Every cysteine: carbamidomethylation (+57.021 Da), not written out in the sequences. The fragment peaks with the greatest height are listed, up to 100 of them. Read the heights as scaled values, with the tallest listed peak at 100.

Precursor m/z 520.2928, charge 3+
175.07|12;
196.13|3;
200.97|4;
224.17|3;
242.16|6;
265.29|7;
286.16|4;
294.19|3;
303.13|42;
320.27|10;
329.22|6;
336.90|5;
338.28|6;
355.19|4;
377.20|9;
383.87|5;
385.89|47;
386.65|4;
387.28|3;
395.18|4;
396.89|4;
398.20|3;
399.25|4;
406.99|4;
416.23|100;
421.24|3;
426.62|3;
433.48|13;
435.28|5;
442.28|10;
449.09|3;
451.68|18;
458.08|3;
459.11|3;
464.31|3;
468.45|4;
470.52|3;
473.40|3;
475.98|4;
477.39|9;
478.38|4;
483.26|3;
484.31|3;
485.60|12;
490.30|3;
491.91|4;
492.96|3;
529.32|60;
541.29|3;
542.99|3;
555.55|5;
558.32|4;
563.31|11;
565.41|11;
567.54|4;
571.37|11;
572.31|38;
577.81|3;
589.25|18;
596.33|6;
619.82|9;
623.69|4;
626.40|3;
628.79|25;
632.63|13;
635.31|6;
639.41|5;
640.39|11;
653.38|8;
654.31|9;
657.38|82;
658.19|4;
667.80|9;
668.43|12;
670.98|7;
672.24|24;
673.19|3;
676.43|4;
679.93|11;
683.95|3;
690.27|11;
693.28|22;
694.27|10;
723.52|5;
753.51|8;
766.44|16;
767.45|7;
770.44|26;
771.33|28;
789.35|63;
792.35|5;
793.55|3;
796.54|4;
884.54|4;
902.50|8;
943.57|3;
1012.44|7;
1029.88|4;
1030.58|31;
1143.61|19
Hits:
1. LSADMATVLQLLQR [99%]
PTMs: none
Error: +1.1 ppm
Backbone bonds with an ion: 10 of 13
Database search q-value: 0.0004
Order taken from the database: A3-A6
Peaks accounted for: 175.07 y1, 303.13 y2, 416.23 y3, 529.32 y4, 657.38 y5, 770.44 y6, 385.89 y6^2, 435.28 y7^2, 485.60 y8^2, 679.93 y12^2, 723.52 y13^2, 589.25 b6, 690.27 b7, 789.35 b8, 395.18 b8^2, 902.50 b9, 451.68 b9^2, 1030.58 b10, 1143.61 b11, 572.31 b11^2, 628.79 b12^2, 693.28 b13^2, 286.16 y2-NH3, 398.20 y3-H2O, 399.25 y3-NH3, 639.41 y5-H2O, 640.39 y5-NH3, 672.24 b7-H2O, 771.33 b8-H2O, 1012.44 b10-H2O, 563.31 b11-H2O^2, 619.82 b12-H2O^2, 658.19 y5+i, 673.19 b7-H2O+i

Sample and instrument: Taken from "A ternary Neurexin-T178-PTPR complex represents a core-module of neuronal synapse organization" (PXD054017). The study's record names Mus musculus and Rattus norvegicus. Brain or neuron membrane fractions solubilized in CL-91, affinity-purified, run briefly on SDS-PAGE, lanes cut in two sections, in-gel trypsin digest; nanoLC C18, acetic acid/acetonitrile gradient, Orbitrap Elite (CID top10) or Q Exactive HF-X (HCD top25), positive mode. Enzyme: trypsin. Fragmented by CID. MS2 resolution: low (0.5 m/z tolerance).